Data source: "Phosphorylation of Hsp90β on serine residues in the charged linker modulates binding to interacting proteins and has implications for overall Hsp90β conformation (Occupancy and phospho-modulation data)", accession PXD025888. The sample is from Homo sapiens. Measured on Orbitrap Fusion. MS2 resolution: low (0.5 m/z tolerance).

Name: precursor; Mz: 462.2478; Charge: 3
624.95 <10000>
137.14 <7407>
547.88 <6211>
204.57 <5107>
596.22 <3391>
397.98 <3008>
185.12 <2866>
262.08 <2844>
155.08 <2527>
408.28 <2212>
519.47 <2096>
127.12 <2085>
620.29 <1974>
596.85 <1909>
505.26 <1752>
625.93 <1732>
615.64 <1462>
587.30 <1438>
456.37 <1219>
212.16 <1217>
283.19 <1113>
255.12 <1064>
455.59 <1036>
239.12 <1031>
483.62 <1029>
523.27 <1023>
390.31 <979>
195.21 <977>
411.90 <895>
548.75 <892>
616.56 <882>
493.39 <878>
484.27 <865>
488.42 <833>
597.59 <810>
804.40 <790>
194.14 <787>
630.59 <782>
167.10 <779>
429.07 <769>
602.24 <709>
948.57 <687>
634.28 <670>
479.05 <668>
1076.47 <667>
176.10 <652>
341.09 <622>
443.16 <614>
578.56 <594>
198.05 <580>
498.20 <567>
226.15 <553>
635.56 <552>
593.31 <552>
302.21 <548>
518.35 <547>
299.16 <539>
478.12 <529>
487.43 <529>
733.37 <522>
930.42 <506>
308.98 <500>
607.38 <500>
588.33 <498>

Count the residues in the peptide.
14 amino acid residues.

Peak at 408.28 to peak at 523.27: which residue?
Taking the difference yields 114.99, in agreement with aspartate (D), residue mass 115.03.

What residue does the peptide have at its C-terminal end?
The residue is arginine (R).

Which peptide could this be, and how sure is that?
1) K[Label:13C(6)15N(2)]GPGAGSALDDGR[Label:13C(6)15N(4)]R[Label:13C(6)15N(4)]	0.99

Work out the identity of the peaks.
- 167.10: y1-H2O
- 185.12: y1
- 194.14: b2
- 204.57: y3^2
- 239.12: b6^2
- 262.08: y4^2
- 390.31: y3-H2O
- 397.98: y12^3
- 408.28: y3
- 411.90: y7^2
- 455.59: y8^2
- 456.37: precursor-H2O^3
- 483.62: y9^2
- 505.26: y4-H2O
- 519.47: y10^2
- 523.27: y4
- 547.88: y11^2
- 587.30: y12-H2O^2
- 596.22: y12^2
- 620.29: y5-H2O
- 624.95: y13^2
- 634.28: b8
- 733.37: y6-H2O
- 804.40: y7-H2O
- 948.57: y9-H2O

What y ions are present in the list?
y1, y3, y4, y7, y8, y9, y10, y11, y12 and y13.

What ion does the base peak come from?
m/z 624.95 corresponds to y13^2, i.e. the last 13 residues (GPGAGSALDDGRR), charge 2+.

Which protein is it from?
AP-2 complex subunit alpha-1 (AP2A1, O95782), residues 620 to 633.

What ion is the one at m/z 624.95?
The m/z 624.95 peak is y13^2, meaning the last 13 residues (GPGAGSALDDGRR), charge 2+.